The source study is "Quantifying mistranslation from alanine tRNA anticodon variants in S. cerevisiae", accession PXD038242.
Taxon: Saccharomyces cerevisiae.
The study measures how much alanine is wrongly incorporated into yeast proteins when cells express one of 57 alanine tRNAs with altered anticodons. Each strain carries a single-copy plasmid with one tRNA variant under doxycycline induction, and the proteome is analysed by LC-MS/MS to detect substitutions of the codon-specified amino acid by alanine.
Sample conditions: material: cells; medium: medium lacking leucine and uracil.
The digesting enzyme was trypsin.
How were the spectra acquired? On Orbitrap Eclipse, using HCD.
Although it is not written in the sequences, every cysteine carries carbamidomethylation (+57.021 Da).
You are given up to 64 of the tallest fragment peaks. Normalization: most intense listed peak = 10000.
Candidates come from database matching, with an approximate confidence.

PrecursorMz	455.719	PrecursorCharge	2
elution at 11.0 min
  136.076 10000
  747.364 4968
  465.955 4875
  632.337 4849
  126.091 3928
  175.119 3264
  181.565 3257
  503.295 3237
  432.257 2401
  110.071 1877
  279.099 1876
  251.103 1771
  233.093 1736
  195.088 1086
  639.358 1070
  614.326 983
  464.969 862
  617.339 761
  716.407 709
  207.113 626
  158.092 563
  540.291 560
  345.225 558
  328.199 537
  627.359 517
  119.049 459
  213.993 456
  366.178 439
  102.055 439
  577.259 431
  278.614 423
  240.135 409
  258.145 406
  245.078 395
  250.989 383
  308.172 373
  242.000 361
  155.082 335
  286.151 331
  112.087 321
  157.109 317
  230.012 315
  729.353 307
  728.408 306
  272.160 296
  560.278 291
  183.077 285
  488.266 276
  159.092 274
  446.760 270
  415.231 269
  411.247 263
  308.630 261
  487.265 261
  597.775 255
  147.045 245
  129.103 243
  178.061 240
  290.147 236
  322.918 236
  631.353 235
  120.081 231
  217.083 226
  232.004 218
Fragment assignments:
  175.119 y1
  345.225 y2
  432.257 y3
  503.295 y4
  632.337 y5
  747.364 y6
  279.099 b2
  157.109 y1-H2O
  158.092 y1-NH3
  328.199 y2-NH3
  415.231 y3-NH3
  614.326 y5-H2O
  729.353 y6-H2O
  251.103 a2
  217.083 DE-CO internal
  240.135 SK[Acetyl]-H2O internal
  245.078 DE internal
  258.145 SK[Acetyl] internal
  102.055 immonium E
  112.087 immonium R-NH3
  126.091 immonium K(ac)-NH3
  136.076 immonium Y
Rank 1: YDEASK[Acetyl]R
Certainty: 99%
Next best: -
Modified residues: acetylation on K6; Chemical formula: C38H59N11O15; Theoretical neutral mass: 909.4192 Da; Matched intensity: 61%; Bond coverage: 6 of 6; Measured neutral mass: 909.423 Da; Order not fixed by the main ion series: none